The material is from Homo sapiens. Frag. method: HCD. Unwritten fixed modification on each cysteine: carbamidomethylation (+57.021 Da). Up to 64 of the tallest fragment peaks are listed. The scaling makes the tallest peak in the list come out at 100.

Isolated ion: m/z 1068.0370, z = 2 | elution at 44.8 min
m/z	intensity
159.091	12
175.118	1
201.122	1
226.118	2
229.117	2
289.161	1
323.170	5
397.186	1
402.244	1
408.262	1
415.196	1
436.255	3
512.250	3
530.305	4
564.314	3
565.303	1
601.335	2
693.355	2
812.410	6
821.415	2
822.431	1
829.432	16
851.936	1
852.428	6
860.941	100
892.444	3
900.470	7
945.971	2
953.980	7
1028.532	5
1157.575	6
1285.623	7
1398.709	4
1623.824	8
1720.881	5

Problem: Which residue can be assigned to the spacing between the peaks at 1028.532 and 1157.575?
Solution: Spacing 129.043 -> glutamate (E), residue mass 129.043.

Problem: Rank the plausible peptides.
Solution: EVWPPQLQEQAPMAGALNR
Confidence: confident, 99%

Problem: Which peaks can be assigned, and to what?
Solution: 159.091 = Imm-W; 175.118 = y1; 201.122 = a2; 226.118 = PQ internal; 229.117 = b2; 289.161 = y2; 323.170 = PPQ internal; 397.186 = b3-H2O; 402.244 = y3; 415.196 = b3; 436.255 = PPQL internal; 512.250 = b4; 530.305 = y5; 564.314 = PPQLQ internal; 601.335 = y6; 693.355 = PPQLQE internal; 812.410 = y15²⁺; 829.432 = y8; 851.936 = y16-H2O²⁺; 852.428 = y16-NH3²⁺; 860.941 = y16²⁺; 900.470 = y9; 953.980 = y17²⁺; 1028.532 = y10; 1157.575 = y11; 1285.623 = y12; 1398.709 = y13; 1623.824 = y15; 1720.881 = y16

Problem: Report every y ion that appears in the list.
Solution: y1, y2, y3, y5, y6, y8, y9, y10, y11, y12, y13, y15, y16 and y17.

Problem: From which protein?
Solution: C-type lectin domain family 18 member A (CLEC18A, A5D8T8), residues 27 to 45; it is shared, with other genes numbering 2.

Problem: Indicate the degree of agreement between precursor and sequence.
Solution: Theoretical m/z 1068.0388; mass error -1.6 ppm.